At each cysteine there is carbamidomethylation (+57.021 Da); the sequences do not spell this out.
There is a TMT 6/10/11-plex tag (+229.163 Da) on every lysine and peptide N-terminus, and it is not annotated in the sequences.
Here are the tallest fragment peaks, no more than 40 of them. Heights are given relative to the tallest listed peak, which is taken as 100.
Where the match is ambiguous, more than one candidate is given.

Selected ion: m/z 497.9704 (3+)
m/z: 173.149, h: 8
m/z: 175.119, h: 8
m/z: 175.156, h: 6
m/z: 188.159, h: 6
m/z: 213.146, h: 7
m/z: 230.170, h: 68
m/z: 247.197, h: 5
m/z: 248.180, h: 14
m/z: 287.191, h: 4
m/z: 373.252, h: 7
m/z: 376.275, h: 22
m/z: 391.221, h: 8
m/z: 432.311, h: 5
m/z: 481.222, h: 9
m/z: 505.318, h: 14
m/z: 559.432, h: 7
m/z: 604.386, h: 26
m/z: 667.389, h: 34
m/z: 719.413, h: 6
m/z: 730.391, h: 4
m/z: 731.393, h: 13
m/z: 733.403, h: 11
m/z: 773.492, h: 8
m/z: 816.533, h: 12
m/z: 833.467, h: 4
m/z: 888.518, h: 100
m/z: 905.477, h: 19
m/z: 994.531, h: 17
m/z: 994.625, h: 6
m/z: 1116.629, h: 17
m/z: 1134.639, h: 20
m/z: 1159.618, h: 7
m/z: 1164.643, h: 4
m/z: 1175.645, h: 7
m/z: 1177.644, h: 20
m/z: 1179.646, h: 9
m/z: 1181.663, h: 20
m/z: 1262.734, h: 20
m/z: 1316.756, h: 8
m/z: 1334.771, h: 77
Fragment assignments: 376.28: y1 +K; 505.32: y2 +E; 604.39: y3 +V; 719.41: y4 +D; 905.48: y6 +GE; 773.49: b3 +KGE; 888.52: b4 +D; 1116.63: b6 +VE; 559.43: a1; 230.17: intact tag
Plausible peptides: {"KGEDVEK": "secure"}
Calculated mass: 1490.8913 Da
Backbone bonds with an ion: 5 of 6
Measured neutral mass: 1490.889 Da
Order taken from the database: G2-E3

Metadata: Digest: trypsin. Instrument of acquisition: Orbitrap Fusion Lumos.